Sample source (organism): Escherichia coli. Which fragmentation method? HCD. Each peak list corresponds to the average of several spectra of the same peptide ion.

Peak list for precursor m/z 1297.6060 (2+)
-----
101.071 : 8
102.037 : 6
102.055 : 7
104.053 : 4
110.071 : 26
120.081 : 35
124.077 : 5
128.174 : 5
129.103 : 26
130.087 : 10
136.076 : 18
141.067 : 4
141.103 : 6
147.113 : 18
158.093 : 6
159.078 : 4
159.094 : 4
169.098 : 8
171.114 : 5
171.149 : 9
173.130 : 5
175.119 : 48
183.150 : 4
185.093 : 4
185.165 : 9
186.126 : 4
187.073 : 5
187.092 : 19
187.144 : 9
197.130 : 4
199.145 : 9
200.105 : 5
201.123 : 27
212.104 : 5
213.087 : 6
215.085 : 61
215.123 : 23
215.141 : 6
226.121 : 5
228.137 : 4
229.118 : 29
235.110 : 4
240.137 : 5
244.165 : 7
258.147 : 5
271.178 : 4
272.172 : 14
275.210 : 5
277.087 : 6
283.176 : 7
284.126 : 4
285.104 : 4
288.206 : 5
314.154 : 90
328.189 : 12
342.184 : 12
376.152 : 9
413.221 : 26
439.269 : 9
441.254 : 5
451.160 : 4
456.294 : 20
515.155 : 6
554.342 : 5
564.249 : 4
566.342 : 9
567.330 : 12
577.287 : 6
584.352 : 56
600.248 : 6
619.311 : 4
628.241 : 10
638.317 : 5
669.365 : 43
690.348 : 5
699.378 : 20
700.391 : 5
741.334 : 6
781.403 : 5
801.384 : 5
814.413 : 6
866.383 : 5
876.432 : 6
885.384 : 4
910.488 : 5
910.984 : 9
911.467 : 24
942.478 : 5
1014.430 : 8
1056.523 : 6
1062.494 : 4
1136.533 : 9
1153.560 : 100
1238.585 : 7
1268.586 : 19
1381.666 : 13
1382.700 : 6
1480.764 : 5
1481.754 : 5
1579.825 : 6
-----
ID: MAM(ox)YQNM(ox)LVVIDPNQDDQPALR (prob. 0.45) / M(ox)AMYQNM(ox)LVVIDPNQDDQPALR (prob. 0.45)
The fragments leave the site open.
From protein: Universal stress protein E (uspE, P0AAC0)
Organism: Escherichia coli
Fragment annotation for the leading candidate: 101.071 is immonium Q; 104.053 is immonium M; 136.076 is immonium Y; 158.093 is y1-NH3; 175.119 is y1; 271.178 is y2-NH3; 288.206 is y2; 328.189 is int VID; 439.269 is y4-NH3; 456.294 is y4; 567.330 is y5-NH3; 584.352 is y5; 699.378 is y6; 700.391 is y6 13C; 781.403 is y14-H2O²⁺; 814.413 is y7; 911.467 is y16-H2O²⁺; 942.478 is y8; 1056.523 is y9; 1136.533 is y10-NH3; 1153.560 is y10; 1268.586 is y11; 1381.666 is y12; 1480.764 is y13; 1481.754 is y13 13C; 1579.825 is y14